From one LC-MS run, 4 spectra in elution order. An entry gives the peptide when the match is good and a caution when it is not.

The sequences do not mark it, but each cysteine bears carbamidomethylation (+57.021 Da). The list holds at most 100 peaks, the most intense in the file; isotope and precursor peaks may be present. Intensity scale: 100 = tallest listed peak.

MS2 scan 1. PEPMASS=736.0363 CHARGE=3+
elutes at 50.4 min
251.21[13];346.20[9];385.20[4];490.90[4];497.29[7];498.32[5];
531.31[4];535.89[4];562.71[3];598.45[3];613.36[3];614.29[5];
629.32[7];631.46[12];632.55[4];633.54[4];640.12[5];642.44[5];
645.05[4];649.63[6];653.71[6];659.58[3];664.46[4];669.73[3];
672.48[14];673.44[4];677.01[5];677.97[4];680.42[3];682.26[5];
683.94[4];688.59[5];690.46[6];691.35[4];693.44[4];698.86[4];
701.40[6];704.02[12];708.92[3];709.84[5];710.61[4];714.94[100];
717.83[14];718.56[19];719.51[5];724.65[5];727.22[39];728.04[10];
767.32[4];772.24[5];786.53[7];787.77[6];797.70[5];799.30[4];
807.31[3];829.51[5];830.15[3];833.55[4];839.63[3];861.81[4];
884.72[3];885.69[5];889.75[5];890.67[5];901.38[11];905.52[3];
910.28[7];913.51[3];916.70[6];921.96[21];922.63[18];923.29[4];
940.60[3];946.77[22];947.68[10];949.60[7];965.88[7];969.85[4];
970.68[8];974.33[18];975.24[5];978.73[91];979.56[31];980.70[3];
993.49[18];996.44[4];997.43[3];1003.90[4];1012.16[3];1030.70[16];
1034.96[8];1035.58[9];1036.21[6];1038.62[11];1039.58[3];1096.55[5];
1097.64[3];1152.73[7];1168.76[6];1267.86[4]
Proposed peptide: HLLGQMM[+15.9949]NQVHQQQQELK
ID confidence: 75%
Runners-up: HLLGQM[+15.9949]MNQVHQQQQELK (confidence 20%)
Source protein: Uncharacterized protein SAV0385 (SAV0385, P60854) | Protein's organism: Staphylococcus aureus
Interpreted peaks, assuming the first:
901.38: y7
1038.62: y8
921.96: y15^2
978.73: y16^2
251.21: b2
680.42: b6
717.83: b12^2
974.33: b16^2
1030.70: b17^2
346.20: b3-H2O
1039.58: y8 iso1

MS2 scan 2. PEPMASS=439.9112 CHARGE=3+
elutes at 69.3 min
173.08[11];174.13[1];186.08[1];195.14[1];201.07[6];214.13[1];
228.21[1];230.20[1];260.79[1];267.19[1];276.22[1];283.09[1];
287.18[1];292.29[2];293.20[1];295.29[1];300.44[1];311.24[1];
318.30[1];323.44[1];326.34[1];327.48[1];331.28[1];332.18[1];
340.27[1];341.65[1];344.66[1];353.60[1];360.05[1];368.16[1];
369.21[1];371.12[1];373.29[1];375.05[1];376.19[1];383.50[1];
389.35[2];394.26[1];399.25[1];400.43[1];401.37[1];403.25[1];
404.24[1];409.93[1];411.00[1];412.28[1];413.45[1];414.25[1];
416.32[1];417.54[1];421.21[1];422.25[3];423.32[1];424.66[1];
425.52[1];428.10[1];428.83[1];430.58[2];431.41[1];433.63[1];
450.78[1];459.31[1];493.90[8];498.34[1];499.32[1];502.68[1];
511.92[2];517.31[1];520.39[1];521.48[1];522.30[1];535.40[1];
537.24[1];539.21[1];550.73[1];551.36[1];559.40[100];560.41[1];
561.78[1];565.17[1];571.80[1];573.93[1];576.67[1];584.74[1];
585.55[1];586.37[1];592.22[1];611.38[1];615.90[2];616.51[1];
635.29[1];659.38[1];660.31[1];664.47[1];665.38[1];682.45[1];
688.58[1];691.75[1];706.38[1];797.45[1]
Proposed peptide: SLMNAINDIAKK
ID confidence: 90%
Source protein: Capsular polysaccharide synthesis enzyme CapG (capG, A0A0H3K5M7) | Protein's organism: Staphylococcus aureus
Interpreted peaks:
493.90: y9^2
559.40: y10^2
201.07: b2
173.08: a2

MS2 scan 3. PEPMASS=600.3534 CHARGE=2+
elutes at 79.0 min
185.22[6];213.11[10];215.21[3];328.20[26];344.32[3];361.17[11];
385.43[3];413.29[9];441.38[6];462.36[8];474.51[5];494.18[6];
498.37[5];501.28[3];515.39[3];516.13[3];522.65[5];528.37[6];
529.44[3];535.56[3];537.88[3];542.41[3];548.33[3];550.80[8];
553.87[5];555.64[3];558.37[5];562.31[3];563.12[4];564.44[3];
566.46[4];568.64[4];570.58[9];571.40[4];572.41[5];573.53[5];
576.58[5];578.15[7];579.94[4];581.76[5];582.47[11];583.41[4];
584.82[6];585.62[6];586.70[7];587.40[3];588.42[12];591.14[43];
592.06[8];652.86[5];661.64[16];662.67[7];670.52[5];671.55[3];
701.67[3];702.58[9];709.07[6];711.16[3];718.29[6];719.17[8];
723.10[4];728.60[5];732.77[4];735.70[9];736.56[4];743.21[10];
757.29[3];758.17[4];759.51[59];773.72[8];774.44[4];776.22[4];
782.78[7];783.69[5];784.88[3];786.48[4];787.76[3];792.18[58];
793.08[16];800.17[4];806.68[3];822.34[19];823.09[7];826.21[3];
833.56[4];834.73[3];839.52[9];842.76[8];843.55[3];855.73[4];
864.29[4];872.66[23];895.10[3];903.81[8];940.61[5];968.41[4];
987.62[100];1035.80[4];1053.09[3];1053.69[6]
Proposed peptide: VIDLGNNITIK
ID confidence: 99%
Source protein: PhoH-like protein (phoH, A0A0H3KCZ9) | Protein's organism: Staphylococcus aureus
Interpreted peaks:
361.17: y3
474.51: y4
588.42: y5
702.58: y6
759.51: y7
872.66: y8
987.62: y9
550.80: y10^2
213.11: b2
328.20: b3
441.38: b4
498.37: b5
839.52: b8
940.61: b9
1053.69: b10
185.22: a2
413.29: a4
591.14: p-H2O^2

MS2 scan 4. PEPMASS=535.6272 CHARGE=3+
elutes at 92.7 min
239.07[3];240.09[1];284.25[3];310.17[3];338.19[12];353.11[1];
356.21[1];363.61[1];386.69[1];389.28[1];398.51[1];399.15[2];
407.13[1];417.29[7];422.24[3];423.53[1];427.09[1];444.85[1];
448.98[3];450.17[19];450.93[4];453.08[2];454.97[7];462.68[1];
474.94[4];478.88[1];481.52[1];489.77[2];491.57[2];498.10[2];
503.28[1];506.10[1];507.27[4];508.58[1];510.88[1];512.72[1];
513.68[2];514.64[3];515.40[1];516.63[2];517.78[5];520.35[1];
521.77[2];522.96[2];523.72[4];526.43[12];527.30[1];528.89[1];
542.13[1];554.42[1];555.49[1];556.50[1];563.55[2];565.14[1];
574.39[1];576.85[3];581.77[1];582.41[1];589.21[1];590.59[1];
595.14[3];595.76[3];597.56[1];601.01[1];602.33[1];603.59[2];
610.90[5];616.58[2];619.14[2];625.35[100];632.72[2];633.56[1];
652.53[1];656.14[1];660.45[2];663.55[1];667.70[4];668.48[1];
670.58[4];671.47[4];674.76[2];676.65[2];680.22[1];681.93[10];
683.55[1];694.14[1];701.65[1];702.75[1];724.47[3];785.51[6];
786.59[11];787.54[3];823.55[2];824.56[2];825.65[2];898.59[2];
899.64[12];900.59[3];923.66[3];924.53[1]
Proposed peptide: EILPFTAQAFDPKK
ID confidence: 99%
Source protein: Alkyl hydroperoxide reductase C (ahpC, P0A0B5) | Protein's organism: Staphylococcus aureus
Interpreted peaks:
576.85: y10^2
625.35: y11^2
681.93: y12^2
338.19: b3-H2O

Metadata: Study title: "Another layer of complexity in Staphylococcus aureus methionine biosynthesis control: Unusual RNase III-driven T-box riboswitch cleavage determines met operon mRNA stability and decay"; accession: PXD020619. The biological material was derived from Staphylococcus aureus subsp. aureus str. Newman. Experimental condition: strain: Newman; material: cells; medium: chemically defined medium without methionine; treatment: methionine addition after methionine deprivation; dose: 10 mM methionine; time: 60 min after methionine addition; method: Orbitrap Elite, label-free. Proteolytic enzyme: trypsin. Fragmentation | CID. The fragment scans are low resolution (about ±0.5 m/z).